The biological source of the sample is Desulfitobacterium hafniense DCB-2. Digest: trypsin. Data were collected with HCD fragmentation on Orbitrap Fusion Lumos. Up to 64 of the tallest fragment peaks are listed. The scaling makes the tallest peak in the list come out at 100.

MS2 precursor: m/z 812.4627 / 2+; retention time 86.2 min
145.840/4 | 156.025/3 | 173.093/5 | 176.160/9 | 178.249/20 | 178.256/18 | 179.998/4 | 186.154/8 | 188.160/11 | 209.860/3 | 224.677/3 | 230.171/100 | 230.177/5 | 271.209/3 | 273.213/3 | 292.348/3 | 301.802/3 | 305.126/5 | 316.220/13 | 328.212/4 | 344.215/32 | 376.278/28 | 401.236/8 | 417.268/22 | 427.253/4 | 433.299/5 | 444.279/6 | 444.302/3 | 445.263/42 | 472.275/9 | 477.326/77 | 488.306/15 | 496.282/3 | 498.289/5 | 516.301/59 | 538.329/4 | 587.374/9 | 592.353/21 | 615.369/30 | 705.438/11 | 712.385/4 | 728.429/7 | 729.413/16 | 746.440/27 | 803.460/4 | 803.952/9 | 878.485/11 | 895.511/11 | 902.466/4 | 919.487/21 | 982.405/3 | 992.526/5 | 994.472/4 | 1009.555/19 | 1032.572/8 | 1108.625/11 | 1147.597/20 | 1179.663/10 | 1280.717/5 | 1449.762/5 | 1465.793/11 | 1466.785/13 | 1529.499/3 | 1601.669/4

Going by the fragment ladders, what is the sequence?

Precursor (2+) at m/z 812.4627: neutral mass 1622.911 Da.

y series from the C-terminal end, starting value H2O + H+ (19.018):
y1 376.278: +357.260 = K(+229.16)
y2 477.326: +101.048 = T
y3 592.353: +115.027 = D
y4 705.438: +113.085 = L/I
y5 895.511: +190.073 = W(+3.99)
y6 1009.555: +114.044 = N
y7 1108.625: +99.070 = V
y8 1179.663: +71.038 = A
y9 1280.717: +101.054 = T
Difference between MH+ and the last y ion: 343.20 = N with the terminal +229.16

The b-ion series, read from the N-terminus, with a start of 1.007 (one proton):
b1 344.215: +343.208 = N with the terminal +229.16
b2 445.263: +101.048 = T
b3 516.301: +71.038 = A
b4 615.369: +99.068 = V
b5 729.413: +114.044 = N
b6 919.487: +190.074 = W(+3.99)
b7 1032.572: +113.085 = L/I
b8 1147.597: +115.025 = D
Subtracting water and the last b ion from MH+: 458.31 = a gap that may be K(+229.16) + T (this step gives no order)

With a calculated mass of 1622.903 Da, [+229.1629]-NTAVNW[+3.9949]LDTK[+229.1629] is the matched peptide. The masses do not tell L from I, so that choice is not read from the ladders.

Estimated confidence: 90%
Interpreted peaks: internal TA 173.093, intact tag 230.171, internal NW[+3.9949] 305.126, a1 316.220, b1 344.215, y1 376.278, a2 417.268, b2-H2O 427.253, b2 445.263, y2 477.326, a3 488.306, y6-H2O²⁺ 496.282, b3-H2O 498.289, b3 516.301, a4 587.374, y3 592.353, b4 615.369, y4 705.438, b5-NH3 712.385, b5 729.413, prec-H2O²⁺ 803.460, prec-NH3²⁺ 803.952, y5-NH3 878.485, y5 895.511, b6-NH3 902.466, b6 919.487, y6-NH3 992.526, y6 1009.555, b7 1032.572, y7 1108.625, b8 1147.597, y8 1179.663, y9 1280.717